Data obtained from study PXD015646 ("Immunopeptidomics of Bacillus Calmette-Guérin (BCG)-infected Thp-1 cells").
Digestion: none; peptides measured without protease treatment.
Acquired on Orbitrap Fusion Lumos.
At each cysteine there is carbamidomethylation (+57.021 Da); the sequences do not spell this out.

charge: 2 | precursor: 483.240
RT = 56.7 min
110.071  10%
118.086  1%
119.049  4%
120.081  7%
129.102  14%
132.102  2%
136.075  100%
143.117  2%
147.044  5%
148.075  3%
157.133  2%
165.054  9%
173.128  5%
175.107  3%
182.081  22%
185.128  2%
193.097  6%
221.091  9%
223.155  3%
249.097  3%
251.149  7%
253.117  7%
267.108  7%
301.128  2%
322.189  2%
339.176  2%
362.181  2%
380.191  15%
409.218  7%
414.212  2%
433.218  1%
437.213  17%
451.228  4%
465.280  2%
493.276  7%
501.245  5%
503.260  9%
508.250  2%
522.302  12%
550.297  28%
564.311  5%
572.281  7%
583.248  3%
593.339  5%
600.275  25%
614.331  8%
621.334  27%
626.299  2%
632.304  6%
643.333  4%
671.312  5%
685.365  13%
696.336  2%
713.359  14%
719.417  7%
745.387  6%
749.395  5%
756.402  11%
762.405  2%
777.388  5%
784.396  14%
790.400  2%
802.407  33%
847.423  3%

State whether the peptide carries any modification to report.
No, there is none to report.

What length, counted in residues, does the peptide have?
8 residues long.

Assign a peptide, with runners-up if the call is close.
YGLEHLAY, 0.99

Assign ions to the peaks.
182.081 y1 | 253.117 y2 | 503.260 y4 | 632.304 y5 | 745.387 y6 | 802.407 y7 | 221.091 b2 | 600.275 b5 | 713.359 b6 | 784.396 b7 | 193.097 a2 | 572.281 a5 | 685.365 a6 | 756.402 a7 | 157.133 internal LA-CO | 185.128 internal LA | 223.155 internal HL-CO | 249.097 internal EH-H2O | 251.149 internal HL | 267.108 internal EH | 322.189 internal HLA | 362.181 internal LEH-H2O | 380.191 internal LEH | 437.213 internal GLEH | 451.228 internal EHLA | 493.276 internal LEHL | 110.071 imm. H | 136.075 imm. Y

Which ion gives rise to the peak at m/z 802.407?
m/z 802.407 represents y7, namely the last 7 residues (GLEHLAY), charge 1+.

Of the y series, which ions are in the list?
y1, y2, y4, y5, y6 and y7.

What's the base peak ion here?
mz=136.075; ion=imm. Y; description=the immonium ion of tyrosine